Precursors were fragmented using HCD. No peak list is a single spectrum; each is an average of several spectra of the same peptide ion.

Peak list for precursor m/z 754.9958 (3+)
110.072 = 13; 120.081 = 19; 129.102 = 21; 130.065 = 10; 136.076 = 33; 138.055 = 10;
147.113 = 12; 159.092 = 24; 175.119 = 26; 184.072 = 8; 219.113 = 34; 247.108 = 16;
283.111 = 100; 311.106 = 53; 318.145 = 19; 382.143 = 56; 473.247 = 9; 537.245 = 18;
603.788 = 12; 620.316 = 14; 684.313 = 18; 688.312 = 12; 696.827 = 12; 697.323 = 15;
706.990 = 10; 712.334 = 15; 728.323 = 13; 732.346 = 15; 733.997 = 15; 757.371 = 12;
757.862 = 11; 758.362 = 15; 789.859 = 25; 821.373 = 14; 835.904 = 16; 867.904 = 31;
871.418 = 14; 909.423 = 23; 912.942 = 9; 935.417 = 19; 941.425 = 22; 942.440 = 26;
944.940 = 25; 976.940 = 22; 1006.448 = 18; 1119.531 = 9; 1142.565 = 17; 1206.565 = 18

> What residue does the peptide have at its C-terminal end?
Arginine (R)

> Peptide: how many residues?
Residues: 19.

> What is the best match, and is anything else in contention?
{"M[+15.9949]YAM[+15.9949]GVDAWSLANHFSQM[+15.9949]R": "almost certain, 99%"}

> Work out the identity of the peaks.
- 283.111: a2
- 382.143: b3
- 311.106: b2
- 136.076: immonium Y
- 867.904: y15++
- 175.119: y1
- 944.940: y17-CH4SO++
- 789.859: y13++
- 159.092: immonium W
- 909.423: y16-CH4SO++
- 941.425: y16++
- 976.940: y17++
- 935.417: y7
- 318.145: b3-CH4SO
- 120.081: immonium F
- 1006.448: y8
- 1206.565: y10
- 684.313: y5
- 537.245: y4
- 1142.565: y10-CH4SO
- 247.108: b2-CH4SO
- 835.904: y15-CH4SO++
- 732.346: y12++
- 758.362: y13-CH4SO++ M+1
- 697.323: y11++ M+1
- 821.373: y6
- 871.418: y7-CH4SO
- 620.316: y5-CH4SO
- 110.072: immonium H
- 603.788: y10++
- 688.312: y11-NH3++
- 757.371: y6-CH4SO
- 696.827: y11++
- 757.862: y13-CH4SO++
- 473.247: y4-CH4SO
- 1119.531: y9

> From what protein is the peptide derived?
Penicillin-binding protein activator LpoA (lpoA, P45464), residues 620 to 638.